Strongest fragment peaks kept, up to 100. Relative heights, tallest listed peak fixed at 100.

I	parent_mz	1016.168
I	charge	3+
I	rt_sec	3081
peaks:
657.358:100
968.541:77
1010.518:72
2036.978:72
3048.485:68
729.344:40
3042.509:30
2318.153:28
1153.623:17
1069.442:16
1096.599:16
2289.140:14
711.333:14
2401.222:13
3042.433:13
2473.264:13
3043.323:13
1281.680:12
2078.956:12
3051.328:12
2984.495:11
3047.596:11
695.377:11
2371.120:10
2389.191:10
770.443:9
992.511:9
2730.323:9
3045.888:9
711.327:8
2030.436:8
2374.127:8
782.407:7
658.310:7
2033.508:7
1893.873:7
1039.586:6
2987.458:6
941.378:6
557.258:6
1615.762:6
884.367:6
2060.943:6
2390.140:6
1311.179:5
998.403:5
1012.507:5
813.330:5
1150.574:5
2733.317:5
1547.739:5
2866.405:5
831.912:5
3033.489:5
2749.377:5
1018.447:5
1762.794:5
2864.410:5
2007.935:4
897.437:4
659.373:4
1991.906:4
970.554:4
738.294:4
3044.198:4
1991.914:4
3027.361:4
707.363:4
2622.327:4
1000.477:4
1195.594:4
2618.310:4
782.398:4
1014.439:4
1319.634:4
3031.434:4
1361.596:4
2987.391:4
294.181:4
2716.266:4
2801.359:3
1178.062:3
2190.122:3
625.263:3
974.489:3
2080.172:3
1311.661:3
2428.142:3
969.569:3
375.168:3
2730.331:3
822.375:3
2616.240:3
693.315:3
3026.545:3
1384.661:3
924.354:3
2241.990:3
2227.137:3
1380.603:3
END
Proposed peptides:
1. DISPGSTAPAIPYNYSMGAGGAPTIPLQDGK	90%
Chemical formula: C134H208N34O45S
Backbone bonds with an ion: 14 of 30
Species: Chryseobacterium nematophagum
Neutral mass: 3045.482 Da
Residues the ladder does not order: D1-S6, P9-A10, P12-N14, S16-M17, G18-A19, P23-T24, P26-K31
Explained peaks: {"int(PYN)": 375.168, "b6": 557.258, "int(PYNYS)": 625.263, "y6": 657.358, "b7": 658.310, "b8-H2O": 711.333, "b8": 729.344, "y7": 770.443, "y17^2": 831.912, "b10": 897.437, "y9": 968.541, "b11-H2O": 992.511, "b11": 1010.518, "y10": 1039.586, "y11": 1096.599, "y23-H2O^2": 1150.574, "y12": 1153.623, "y14": 1281.680, "b15": 1547.739, "b19": 1893.873, "y20": 2036.978, "b22-H2O": 2060.943, "b22": 2078.956, "y23": 2318.153, "y24": 2389.191, "b25": 2390.140, "y29-NH3": 2801.359}

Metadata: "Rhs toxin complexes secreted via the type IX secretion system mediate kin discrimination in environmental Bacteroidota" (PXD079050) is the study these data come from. The sample under study is from Chryseobacterium nematophagum. The peptides result from digestion with trypsin. Data were collected on timsTOF HT.